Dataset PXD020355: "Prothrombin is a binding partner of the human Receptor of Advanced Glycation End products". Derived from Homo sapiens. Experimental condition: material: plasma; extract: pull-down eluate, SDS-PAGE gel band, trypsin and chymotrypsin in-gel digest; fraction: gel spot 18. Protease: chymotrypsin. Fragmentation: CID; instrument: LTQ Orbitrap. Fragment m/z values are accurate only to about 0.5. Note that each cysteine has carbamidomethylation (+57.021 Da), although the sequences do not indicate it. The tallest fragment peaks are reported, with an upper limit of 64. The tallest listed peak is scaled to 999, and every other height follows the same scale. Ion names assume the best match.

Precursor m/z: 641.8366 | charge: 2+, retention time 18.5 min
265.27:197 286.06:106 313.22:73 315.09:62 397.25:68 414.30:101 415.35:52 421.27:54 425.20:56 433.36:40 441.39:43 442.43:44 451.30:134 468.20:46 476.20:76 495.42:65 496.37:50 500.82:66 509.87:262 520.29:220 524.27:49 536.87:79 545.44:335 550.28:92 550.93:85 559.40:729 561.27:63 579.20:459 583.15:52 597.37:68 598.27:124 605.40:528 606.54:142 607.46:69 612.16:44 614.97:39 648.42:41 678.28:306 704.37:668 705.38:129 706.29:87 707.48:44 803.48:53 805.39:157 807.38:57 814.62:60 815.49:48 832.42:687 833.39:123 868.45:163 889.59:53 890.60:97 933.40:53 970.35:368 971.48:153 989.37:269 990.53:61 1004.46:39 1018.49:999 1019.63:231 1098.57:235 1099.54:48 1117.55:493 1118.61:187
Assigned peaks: 265.27 y2; 313.22 b3; 451.30 y4; 476.20 b4; 509.87 b9++; 559.40 b10++; 561.27 y5-H2O; 579.20 y5; 605.40 b5; 606.54 b5 13C; 678.28 y6; 704.37 b6; 705.38 b6 13C; 807.38 y7; 832.42 b7; 833.39 b7 13C; 889.59 b8; 970.35 y8; 971.48 y8 13C; 1018.49 b9; 1019.63 b9 13C; 1098.57 y9; 1117.55 b10; 1118.61 b10 13C
Candidate: ALKYEVQGEVF
How sure: 0.99
PTMs: none
Formula: C60H91N13O18
Explained intensity: 69%
Cleavages seen: 9 of 10
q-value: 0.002
Species: Homo sapiens
Order not shown by the fragments: A1-L2